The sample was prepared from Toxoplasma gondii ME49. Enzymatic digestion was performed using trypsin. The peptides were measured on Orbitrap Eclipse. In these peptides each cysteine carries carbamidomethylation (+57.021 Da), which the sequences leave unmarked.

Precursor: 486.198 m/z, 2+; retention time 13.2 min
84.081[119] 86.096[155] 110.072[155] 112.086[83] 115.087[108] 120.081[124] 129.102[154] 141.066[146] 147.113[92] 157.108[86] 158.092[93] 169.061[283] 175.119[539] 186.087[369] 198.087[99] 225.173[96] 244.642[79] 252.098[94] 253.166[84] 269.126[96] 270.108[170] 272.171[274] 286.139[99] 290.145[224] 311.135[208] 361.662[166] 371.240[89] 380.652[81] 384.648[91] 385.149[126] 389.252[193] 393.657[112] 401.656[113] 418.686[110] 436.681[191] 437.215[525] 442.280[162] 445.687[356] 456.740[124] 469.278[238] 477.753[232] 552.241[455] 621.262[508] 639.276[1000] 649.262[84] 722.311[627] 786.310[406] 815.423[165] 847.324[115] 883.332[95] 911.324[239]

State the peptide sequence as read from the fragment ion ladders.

Precursor m/z 486.198 at 2+ works out to 970.381 Da neutral mass.

y fragments, read from the C-terminus, starting with one water and one proton (19.018):
y1 175.119: +156.101 = R
y2 290.145: +115.026 = D
y3 437.215: +147.070 = F
y4 552.241: +115.026 = D
y5 639.276: +87.035 = S
y6 786.310: +147.034 = M(+15.99)
Subtracting the last y ion from MH+: 185.08 = tentatively A + N, or G + Q, order unknown

So far the sequence reads [185.08]M[Oxidation]SDFDR, with masses in place of the unread parts.

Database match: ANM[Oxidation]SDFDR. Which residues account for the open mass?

Gap 185.08 -> AN (185.080)
Its calculated mass is 970.381 Da, and the precursor gives 970.381.

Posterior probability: 99%
Interpreted peaks:
ion	m/z
imm R-NH3	112.086
imm F	120.081
y1-H2O	157.108
a2	158.092
b2-NH3	169.061
y1	175.119
b2	186.087
b3-CH4SO	269.126
y2	290.145
y5-H2O++	311.135
y6-CH4SO++	361.662
y6-H2O++	384.648
y6-NH3++	385.149
y6++	393.657
y3	437.215
y4	552.241
y5-H2O	621.262
y5	639.276
y6-CH4SO	722.311
y6	786.310
y7-NH3	883.332